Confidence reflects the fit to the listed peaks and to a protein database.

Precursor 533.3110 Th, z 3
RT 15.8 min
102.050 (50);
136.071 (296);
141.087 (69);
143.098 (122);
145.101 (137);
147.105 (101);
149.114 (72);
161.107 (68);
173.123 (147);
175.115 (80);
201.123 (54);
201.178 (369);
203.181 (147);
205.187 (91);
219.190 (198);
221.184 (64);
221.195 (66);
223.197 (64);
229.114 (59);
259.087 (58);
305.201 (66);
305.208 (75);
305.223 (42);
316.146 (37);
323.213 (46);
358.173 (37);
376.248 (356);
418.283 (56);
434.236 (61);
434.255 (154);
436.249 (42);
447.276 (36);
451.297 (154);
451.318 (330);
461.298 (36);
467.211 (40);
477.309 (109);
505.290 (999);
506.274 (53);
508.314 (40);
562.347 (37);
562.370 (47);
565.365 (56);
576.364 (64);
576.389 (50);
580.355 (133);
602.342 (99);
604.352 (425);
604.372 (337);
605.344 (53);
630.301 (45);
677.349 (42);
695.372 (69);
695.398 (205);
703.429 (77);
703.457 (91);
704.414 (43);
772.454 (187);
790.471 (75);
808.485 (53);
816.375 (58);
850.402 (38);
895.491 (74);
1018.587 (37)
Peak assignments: 451.32 -> y1 +K(itraq8), 580.36 -> y2 +E, 695.40 -> y3 +D, 808.49 -> y4 +L, 895.49 -> y5 +S, 376.25 -> b1 +(itraq8)-A, 505.29 -> b2 +E, 604.35 -> b3 +V, 703.43 -> b4 +V, 790.47 -> b5 +S, 1018.59 -> b7 +LD, 562.35 -> y2-H2O, 772.45 -> b5-H2O, 576.36 -> a3, 201.12 -> internal SL
Likeliest peptide: (itraq8)-AEVVSLDEK(itraq8) (very strong)
Modified residues: an iTRAQ 8-plex tag on the N-terminus and an iTRAQ 8-plex tag on K9; Chemical formula: C56[13C]14H120N16[15N]2O23; Monoisotopic mass: 1596.9184 Da; Mass error: -4.5 ppm; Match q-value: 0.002; Species: Arachis hypogaea; Measured neutral mass: 1596.911 Da; Residues whose order the peaks leave open: none

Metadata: This one is from Arachis hypogaea. Sample conditions: run type: fraction series; material: shell; extract: high-pH reversed-phase peptide fraction; itraq channels: mixed treatment conditions. The digesting enzyme was trypsin. MS/MS acquired on TripleTOF 5600.